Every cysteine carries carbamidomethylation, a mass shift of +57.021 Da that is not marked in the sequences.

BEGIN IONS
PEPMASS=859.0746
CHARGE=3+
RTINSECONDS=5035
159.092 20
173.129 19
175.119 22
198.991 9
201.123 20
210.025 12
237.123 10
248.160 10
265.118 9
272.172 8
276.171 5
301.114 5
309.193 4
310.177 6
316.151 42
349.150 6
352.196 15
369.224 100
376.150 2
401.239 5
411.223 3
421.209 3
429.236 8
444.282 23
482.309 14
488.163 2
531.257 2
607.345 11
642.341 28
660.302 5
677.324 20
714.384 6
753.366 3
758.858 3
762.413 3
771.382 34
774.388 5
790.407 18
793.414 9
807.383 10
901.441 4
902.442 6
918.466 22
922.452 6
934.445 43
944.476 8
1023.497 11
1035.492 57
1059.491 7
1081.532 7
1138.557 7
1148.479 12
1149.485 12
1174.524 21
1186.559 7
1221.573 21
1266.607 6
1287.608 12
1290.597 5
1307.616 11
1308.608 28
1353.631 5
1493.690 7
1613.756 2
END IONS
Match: KFTGNEIQYGQSWTYECLPPR via the M+1 peak
How sure: very likely
Not ruled out: none
Formula: C116H168N30O35S | Calculated monoisotopic mass: 2573.2009 Da | Intensity explained: 64% | Bonds covered: 16 of 20 | Measured neutral mass: 2574.202 Da (M+1 peak) | Order not shown by the fragments: K1-F2, T3-E6
Labelled peaks: y1 = 175.119, y2 = 272.172, y3 = 369.224, y4 = 482.309, y5 = 642.341, y6 = 771.382, y7 = 934.445, y8 = 1035.492, y9 = 1221.573, y10 = 1308.608, y12 = 1493.690, b2 = 276.171, b6 = 677.324, b7 = 790.407, b8 = 918.466, b9 = 1081.532, b10 = 1138.557, b11 = 1266.607, b12 = 1353.631, y3-NH3 = 352.196, y6-H2O = 753.366, y10-H2O = 1290.597, b5-NH3 = 531.257, b6-NH3 = 660.302, b8-NH3 = 901.441, a7 = 762.413, p 2+ = 1287.608, internal TY-CO = 237.123, internal TY = 265.118, internal GNE = 301.114, internal QYG = 349.150, immonium W = 159.092, b8-NH3 isotope = 902.442

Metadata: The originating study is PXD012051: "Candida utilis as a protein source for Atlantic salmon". The sample originates from Salmo salar. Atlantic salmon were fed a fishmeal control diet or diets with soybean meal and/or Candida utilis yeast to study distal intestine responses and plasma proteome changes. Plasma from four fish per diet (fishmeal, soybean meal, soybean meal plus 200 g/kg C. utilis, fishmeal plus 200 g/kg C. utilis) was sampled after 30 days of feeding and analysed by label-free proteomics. Experimental condition: material: blood plasma. Proteolytic enzyme: trypsin. Measurements were performed with Q Exactive as the instrument.